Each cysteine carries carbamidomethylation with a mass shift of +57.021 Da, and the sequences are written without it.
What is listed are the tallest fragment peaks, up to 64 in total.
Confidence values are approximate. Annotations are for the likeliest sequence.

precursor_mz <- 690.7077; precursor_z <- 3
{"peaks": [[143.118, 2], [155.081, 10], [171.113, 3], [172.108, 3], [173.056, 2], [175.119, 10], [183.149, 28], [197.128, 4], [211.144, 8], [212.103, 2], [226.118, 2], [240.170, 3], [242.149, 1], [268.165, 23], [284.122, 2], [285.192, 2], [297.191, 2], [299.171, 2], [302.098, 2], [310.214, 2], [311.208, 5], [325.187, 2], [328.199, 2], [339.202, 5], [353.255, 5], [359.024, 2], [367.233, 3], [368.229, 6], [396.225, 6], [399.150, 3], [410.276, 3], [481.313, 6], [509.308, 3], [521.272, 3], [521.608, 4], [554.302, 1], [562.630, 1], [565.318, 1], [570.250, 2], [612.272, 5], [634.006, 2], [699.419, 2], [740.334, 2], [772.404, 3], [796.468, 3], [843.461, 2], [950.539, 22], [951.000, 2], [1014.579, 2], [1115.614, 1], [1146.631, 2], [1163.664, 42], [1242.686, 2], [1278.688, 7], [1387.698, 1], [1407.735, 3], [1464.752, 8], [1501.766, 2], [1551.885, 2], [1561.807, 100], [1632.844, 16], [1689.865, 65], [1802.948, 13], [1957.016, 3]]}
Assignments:
175.119,y_1
699.419,y_7
796.468,y_8
950.539,y_10
1163.664,y_12
1278.688,y_13
1407.735,y_14
1464.752,y_15
1561.807,y_16
1632.844,y_17
1689.865,y_18
1802.948,y_19
634.006,y_20(3+)
1957.016,y_21
171.113,b_2
268.165,b_3
509.308,b_6
328.199,y_3-17
1146.631,y_12-17
772.404,y_16-18(2+)
143.118,a_2
240.170,a_3
481.313,a_6
155.081,int. GP
173.056,int. DG
183.149,int. PL-28
211.144,int. PL
226.118,int. GAP
242.149,int. LGA
284.122,int. PGE
302.098,int. GED
325.187,int. GPLG
339.202,int. PLGA
399.150,int. PGED
612.272,int. PGEDGR
Best candidate: LGPLGAPGEDGRPGPPGSIGIR
Probability: 0.99
Chemical formula: C90H148N28O28
Calculated mass: 2069.1018 Da
Backbone bonds with an ion: 14 of 21
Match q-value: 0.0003
Protein: Collagen type V alpha 2 chain (COL5A2, A0A8C0N620)
Location: 587-608
Organism: Canis lupus
Precursor neutral mass: 2069.101 Da
Residues whose order the peaks leave open: G11-R12, P13-G14, P16-I21

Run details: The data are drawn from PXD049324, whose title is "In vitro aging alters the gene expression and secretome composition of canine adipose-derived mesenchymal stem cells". organism=Canis lupus familiaris. Experimental condition: strain: adipose-derived mesenchymal stem cells; material: secretome (conditioned culture medium); health: healthy donor; medium: serum-free DMEM low glucose, 48 h; extract: TCA/deoxycholate protein precipitation, trypsin digest. The proteins were cleaved with trypsin. The experiment used Q Exactive Plus as its mass spectrometer.